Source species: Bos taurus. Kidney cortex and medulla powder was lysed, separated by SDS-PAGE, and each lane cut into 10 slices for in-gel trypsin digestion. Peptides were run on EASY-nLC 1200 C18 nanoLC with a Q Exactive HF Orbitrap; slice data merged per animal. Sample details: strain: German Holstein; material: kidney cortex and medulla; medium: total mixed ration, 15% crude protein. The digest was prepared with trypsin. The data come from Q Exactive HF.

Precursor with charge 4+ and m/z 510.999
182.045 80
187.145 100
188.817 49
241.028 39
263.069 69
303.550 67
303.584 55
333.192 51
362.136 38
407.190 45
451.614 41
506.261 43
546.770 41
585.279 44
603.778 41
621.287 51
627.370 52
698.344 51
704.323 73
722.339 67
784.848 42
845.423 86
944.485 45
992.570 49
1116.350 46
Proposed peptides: {"KYDVDTLDM(ox)VFLDHWK": "near certain"}
Calculated mass: 2039.9663 Da; Cleavages seen: 9 of 15; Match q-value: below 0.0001; Source protein: Catechol O-methyltransferase (COMT, A7MBI7); Taxon: Bos taurus; Measured neutral mass: 2039.967 Da
Annotation: y2 (333.192); y4 (585.279); y6 (845.423); y7 (944.485); y9^2+ (603.778); b3 (407.190); b4 (506.261); b5 (621.287); b6 (722.339); b6-18 (704.323); DM(ox)V internal (362.136)